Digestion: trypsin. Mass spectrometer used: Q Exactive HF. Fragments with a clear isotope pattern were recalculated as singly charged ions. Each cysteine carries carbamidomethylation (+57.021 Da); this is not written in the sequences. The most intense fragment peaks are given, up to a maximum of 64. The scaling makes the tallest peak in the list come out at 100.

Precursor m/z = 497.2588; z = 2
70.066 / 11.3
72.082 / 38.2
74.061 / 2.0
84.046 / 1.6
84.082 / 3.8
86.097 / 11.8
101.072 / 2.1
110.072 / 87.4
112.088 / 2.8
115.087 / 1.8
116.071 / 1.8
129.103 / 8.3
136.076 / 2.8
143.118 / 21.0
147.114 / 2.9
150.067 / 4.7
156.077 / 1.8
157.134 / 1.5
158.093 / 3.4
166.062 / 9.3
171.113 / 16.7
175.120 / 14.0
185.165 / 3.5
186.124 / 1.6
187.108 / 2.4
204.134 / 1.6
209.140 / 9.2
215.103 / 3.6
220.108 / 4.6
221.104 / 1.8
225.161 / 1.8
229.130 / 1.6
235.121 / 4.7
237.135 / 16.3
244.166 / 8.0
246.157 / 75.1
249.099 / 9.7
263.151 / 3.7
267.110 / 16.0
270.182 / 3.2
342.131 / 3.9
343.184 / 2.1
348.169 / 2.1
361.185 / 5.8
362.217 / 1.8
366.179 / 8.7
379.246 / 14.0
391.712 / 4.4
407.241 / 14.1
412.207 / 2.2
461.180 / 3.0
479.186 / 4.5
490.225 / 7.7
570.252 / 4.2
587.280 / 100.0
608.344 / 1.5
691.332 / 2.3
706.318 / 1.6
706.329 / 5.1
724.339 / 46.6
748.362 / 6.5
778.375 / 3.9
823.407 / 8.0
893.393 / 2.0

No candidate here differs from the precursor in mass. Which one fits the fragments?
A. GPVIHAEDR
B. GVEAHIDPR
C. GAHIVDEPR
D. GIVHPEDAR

D fits best. Looking at matched b and y ions, we get 2 for A, 1 for B, 1 for C and 12 for D.

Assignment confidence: very high
Matched peaks: 175.12 = y1 +R | 246.16 = y2 +A | 361.19 = y3 +D | 490.23 = y4 +E | 587.28 = y5 +P | 724.34 = y6 +H | 823.41 = y7 +V | 412.21 = y7++ | 171.11 = b2 +GI | 270.18 = b3 +V | 407.24 = b4 +H | 748.36 = b7 +PED | 158.09 = y1-NH3 | 229.13 = y2-NH3 | 570.25 = y5-NH3 | 706.33 = y6-H2O | 143.12 = a2 | 379.25 = a4 | 209.14 = int. VH-CO | 235.12 = int. HP | 237.14 = int. VH | 342.13 = int. PED | 479.19 = int. HPED | 70.07 = immonium P | 72.08 = immonium V | 84.05 = immonium E-H2O | 86.10 = immonium L/I | 110.07 = immonium H | 112.09 = immonium R-NH3